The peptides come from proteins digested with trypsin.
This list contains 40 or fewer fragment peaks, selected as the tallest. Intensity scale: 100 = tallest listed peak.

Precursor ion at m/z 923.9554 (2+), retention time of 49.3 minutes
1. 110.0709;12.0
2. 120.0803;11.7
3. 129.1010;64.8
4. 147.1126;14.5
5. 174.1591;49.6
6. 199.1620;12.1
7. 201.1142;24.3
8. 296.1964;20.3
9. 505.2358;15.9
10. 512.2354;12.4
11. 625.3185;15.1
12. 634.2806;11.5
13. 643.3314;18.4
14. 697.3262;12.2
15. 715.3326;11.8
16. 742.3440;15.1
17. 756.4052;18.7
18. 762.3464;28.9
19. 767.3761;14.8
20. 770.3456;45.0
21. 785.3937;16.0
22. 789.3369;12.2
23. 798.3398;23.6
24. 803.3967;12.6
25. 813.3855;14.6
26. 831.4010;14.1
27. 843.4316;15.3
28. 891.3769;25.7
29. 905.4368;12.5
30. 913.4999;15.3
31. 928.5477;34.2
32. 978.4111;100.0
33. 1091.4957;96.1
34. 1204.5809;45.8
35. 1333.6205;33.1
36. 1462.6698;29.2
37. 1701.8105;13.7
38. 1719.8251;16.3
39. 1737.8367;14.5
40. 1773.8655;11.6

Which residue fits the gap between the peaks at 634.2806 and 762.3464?
Gap of 128.0658 observed, consistent with residue mass 128.0586 for glutamine (Q).

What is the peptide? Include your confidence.
1. LSLAEEILSEQESENR [very strong, 99%]

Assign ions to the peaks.
296.1964: b3-H2O
505.2358: y4
625.3185: b6-H2O
634.2806: y5
643.3314: b6
756.4052: b7
762.3464: y6
891.3769: y7
978.4111: y8
1091.4957: y9
1204.5809: y10
1333.6205: y11
1462.6698: y12

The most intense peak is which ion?
That peak, m/z 978.4111, is y8: the last 8 residues (SEQESENR), charge 1+.

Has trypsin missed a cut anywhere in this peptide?
There are none.

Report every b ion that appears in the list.
b6 and b7.